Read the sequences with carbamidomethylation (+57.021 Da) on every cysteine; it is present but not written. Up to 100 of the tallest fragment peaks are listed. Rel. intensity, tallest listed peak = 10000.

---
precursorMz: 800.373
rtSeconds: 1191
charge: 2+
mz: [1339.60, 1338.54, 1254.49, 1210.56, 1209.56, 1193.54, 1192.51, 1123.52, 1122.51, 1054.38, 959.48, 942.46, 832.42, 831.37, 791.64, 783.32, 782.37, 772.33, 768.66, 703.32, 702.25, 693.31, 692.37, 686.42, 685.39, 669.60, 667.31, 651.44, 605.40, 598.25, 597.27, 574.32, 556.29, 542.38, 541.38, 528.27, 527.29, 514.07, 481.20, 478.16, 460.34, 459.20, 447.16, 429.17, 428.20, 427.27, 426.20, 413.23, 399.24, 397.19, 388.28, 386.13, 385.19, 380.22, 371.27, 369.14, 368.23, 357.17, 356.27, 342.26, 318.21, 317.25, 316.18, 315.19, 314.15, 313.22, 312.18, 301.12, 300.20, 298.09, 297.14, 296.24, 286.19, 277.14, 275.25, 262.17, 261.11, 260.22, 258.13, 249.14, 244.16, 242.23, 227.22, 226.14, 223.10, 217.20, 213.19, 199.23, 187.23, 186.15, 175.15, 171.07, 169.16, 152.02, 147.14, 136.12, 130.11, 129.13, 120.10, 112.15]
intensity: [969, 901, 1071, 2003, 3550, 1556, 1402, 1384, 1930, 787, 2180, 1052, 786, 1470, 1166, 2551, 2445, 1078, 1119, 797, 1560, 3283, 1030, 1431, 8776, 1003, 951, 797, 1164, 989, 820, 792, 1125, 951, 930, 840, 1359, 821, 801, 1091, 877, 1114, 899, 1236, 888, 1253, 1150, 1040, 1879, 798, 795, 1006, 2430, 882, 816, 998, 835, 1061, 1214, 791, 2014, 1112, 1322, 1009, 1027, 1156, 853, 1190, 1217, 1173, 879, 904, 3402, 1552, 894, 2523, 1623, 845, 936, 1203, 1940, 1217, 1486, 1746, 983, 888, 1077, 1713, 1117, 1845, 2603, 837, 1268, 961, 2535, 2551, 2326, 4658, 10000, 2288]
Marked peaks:
147.14,y1 +K
261.11,y2 +N
318.21,y3 +G
447.16,y4 +E
702.25,y6 +RV
831.37,y7 +E
959.48,y8 +Q
1122.51,y9 +Y
1209.56,y10 +S
605.40,y10++
1338.54,y11 +E
262.17,b3 +GGF
478.16,b5 +ES
1054.38,b9
1339.60,b12 +VEG
129.13,y1-H2O
300.20,y3-H2O
429.17,y4-H2O
685.39,y6-NH3
942.46,y8-NH3
1192.51,y10-NH3
244.16,y2-NH3 or b3-H2O
791.64,p-H2O++
120.10,immonium F
136.12,immonium Y
686.42,y6-NH3 isotope
703.32,y6 isotope
832.42,y7 isotope
1123.52,y9 isotope
1210.56,y10 isotope
Best match: GGFESYQERVEGNK
Confidence: very high
Also possible: none
Chemical formula: C68H102N20O25
Matched intensity: 43%
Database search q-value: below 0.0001
Organism: Escherichia coli

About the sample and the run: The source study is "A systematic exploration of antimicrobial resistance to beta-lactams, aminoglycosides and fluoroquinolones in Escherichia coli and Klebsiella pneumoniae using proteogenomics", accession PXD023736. Taxon: Escherichia coli. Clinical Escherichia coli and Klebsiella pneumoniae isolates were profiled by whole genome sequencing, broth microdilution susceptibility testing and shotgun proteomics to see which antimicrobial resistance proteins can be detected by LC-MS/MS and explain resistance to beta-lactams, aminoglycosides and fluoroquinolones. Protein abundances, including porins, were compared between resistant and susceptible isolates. Sample conditions: material: cell pellet; medium: Mueller-Hinton II broth; time: overnight culture. The protein sample was treated with trypsin for digestion. How were the spectra acquired? On Orbitrap Fusion Lumos, using HCD. Fragment tolerance: 0.5 m/z.